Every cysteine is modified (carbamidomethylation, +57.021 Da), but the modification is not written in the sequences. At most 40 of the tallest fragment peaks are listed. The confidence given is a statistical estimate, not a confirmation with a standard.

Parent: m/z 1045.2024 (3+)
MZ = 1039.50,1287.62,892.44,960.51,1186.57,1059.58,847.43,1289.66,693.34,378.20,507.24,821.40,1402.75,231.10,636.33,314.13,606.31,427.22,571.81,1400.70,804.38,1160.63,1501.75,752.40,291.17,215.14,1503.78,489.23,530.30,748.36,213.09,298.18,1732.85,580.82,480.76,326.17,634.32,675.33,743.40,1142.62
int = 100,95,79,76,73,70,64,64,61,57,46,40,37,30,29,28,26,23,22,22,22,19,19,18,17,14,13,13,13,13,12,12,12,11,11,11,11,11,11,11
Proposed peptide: KVNYENVIVTEITETLTFFAQSVESGSK - confident, 99%
Monoisotopic mass: 3132.5867 Da
Bond coverage: 20 of 27
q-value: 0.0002
Species: Drosophila melanogaster
Fragment matches: 291.17 -> y3 | 378.20 -> y4 | 507.24 -> y5 | 606.31 -> y6 | 693.34 -> y7 | 821.40 -> y8 | 892.44 -> y9 | 1039.50 -> y10 | 1186.57 -> y11 | 1287.62 -> y12 | 1400.70 -> y13 | 1501.75 -> y14 | 634.32 -> b5 | 748.36 -> b6 | 847.43 -> b7 | 960.51 -> b8 | 480.76 -> b8^2 | 1059.58 -> b9 | 530.30 -> b9^2 | 1160.63 -> b10 | 580.82 -> b10^2 | 1402.75 -> b12 | 752.40 -> b13^2 | 489.23 -> y5-H2O | 675.33 -> y7-H2O | 804.38 -> y8-NH3 | 1142.62 -> b10-H2O | 571.81 -> b10-H2O^2 | 636.33 -> b11-H2O^2 | 743.40 -> b13-H2O^2 | 213.09 -> int TE-H2O | 215.14 -> int IT | 231.10 -> int TE

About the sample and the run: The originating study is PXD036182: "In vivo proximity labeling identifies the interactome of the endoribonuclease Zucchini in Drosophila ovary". The sample material stems from Drosophila melanogaster. Sample conditions: material: ovary; extract: streptavidin-enriched biotinylated peptides. For digestion, trypsin was used. Data were collected with HCD fragmentation on Orbitrap Eclipse.